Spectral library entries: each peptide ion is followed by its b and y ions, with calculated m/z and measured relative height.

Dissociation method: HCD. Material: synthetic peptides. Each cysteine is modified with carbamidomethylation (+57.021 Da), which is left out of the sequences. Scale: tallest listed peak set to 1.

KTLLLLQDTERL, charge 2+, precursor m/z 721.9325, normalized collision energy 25
132.102/0.026 (y(1))
230.150/0.231 (b(2))
288.203/0.121 (y(2))
343.234/0.207 (b(3))
417.246/0.086 (y(3))
456.318/0.413 (b(4))
494.277/0.023 (y(8)(2+))
518.293/0.395 (y(4))
550.819/0.023 (y(9)(2+))
569.402/0.587 (b(5))
607.361/0.035 (y(10)(2+))
633.320/0.323 (y(5))
657.885/0.035 (y(11)(2+))
682.486/0.431 (b(6))
761.379/0.784 (y(6))
810.545/0.110 (b(7))
874.463/1.000 (y(7))
925.572/0.201 (b(8))
987.547/0.860 (y(8))
1026.619/0.034 (b(9))
1100.631/0.438 (y(9))
1155.662/0.021 (b(10))
1213.715/0.356 (y(10))
1314.763/0.357 (y(11))

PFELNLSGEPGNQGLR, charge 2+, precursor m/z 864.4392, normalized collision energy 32
175.119/0.085 (y(1))
245.128/0.466 (b(2))
288.203/0.012 (y(2))
345.224/0.067 (y(3))
374.171/0.798 (b(3))
473.283/0.033 (y(4))
487.255/0.232 (b(4))
587.326/0.014 (y(5))
601.298/0.159 (b(5))
644.347/0.036 (y(6))
714.382/0.117 (b(6))
741.400/1.000 (y(7))
801.414/0.029 (b(7))
858.436/0.014 (b(8))
870.443/0.099 (y(8))
927.464/0.470 (y(9))
987.478/0.027 (b(9))
1014.496/0.968 (y(10))
1127.580/0.364 (y(11))
1241.623/0.431 (y(12))
1354.707/0.229 (y(13))
1483.750/0.156 (y(14))
1630.818/0.033 (y(15))

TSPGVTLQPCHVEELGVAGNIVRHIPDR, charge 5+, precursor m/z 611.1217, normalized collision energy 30
175.119/0.124 (y(1))
189.087/0.159 (b(2))
286.140/0.008 (b(3))
387.199/0.117 (y(3))
392.891/0.019 (y(10)(3+))
416.570/0.176 (y(11)(3+))
442.230/0.026 (b(5))
446.759/0.044 (y(7)(2+))
449.593/0.054 (y(12)(3+))
468.600/0.070 (y(13)(3+))
500.283/0.014 (y(4))
503.301/0.033 (y(8)(2+))
506.295/0.018 (y(14)(3+))
543.277/0.028 (b(6))
549.309/0.017 (y(15)(3+))
560.323/0.070 (y(9)(2+))
588.833/0.567 (y(10)(2+))
624.352/1.000 (y(11)(2+))
625.346/0.176 (y(17)(3+))
637.342/0.013 (y(5))
671.033/0.057 (y(18)(3+))
673.886/0.137 (y(12)(2+))
702.397/0.444 (y(13)(2+))
724.376/0.043 (y(19)(3+))
756.727/0.374 (y(20)(3+))
758.939/0.068 (y(14)(2+))
823.460/0.056 (y(15)(2+))
870.790/0.066 (y(23)(3+))
887.982/0.065 (y(16)(2+))
937.516/0.020 (y(17)(2+))
966.978/0.033 (b(19)(2+))
1006.045/0.022 (y(18)(2+))

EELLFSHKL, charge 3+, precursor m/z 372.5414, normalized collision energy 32
132.102/0.318 (y(1))
199.132/0.076 (y(3)(2+))
242.648/0.079 (y(4)(2+))
259.092/0.221 (b(2))
260.197/0.963 (y(2))
316.182/0.373 (y(5)(2+))
372.724/0.167 (y(6)(2+))
397.256/0.630 (y(3))
429.266/0.040 (y(7)(2+))
484.288/1.000 (y(4))
631.356/0.994 (y(5))
744.440/0.288 (y(6))

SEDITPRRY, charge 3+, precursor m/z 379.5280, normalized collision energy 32
182.081/0.278 (y(1))
217.082/0.187 (b(2))
296.172/0.145 (y(4)(2+))
338.182/0.146 (y(2))
346.696/0.213 (y(5)(2+))
403.238/0.677 (y(6)(2+))
460.751/1.000 (y(7)(2+))
525.272/0.329 (y(8)(2+))
591.336/0.042 (y(4))